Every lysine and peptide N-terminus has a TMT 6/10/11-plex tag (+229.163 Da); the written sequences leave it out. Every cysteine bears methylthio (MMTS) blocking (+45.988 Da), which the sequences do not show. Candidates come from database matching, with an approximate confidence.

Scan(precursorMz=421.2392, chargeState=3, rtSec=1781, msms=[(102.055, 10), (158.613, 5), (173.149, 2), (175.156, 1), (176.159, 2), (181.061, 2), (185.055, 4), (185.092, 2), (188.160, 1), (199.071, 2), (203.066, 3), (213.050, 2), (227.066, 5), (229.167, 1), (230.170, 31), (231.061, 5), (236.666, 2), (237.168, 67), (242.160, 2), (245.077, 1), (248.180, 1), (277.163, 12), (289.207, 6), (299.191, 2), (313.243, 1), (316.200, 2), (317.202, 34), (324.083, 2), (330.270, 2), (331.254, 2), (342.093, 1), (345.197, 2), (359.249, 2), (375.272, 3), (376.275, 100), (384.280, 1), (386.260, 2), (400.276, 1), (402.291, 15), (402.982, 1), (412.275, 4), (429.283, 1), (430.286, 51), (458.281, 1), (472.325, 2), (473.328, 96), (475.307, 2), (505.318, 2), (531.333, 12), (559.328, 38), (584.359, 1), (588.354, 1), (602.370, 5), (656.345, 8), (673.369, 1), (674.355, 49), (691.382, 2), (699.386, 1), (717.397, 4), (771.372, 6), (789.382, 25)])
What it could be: {"SLEDDPK": "99%"}
Modifications: only the fixed ones | Precursor mass error: -0.8 ppm | Explained intensity: 87% | Protein: Nebulin (Neb, A0A571BF58) | Protein's organism: Mus musculus | Observed mass: 1260.696 Da | Order not fixed by the main ion series: none
What each peak is: 102.06: imm E, 203.07: int DD-CO, 227.07: int ED-H2O, 230.17: tag ion, 231.06: int DD, 237.17: y2 2+, 245.08: int ED, 289.21: a1, 317.20: b1, 359.25: y1-NH3, 376.28: y1, 402.29: a2, 412.28: b2-H2O, 430.29: b2, 473.33: y2, 531.33: a3, 559.33: b3, 588.35: y3, 656.35: b4-H2O, 674.36: b4, 771.37: b5-H2O, 789.38: b5

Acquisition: The sample was obtained from Mus musculus. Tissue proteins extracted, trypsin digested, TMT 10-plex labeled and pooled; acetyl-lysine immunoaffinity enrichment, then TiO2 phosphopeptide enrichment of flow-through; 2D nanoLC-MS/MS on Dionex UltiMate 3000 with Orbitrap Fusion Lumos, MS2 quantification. Recorded for this sample: strain: C57BL/6J; material: quadriceps muscle; extract: TiO2 phosphopeptide enrichment (acetyl-lysine flow-through); sex: female; mixed groups: young, aged, aged + Corylin, pooled reference. For digestion, trypsin was used. The instrument was Orbitrap Fusion Lumos.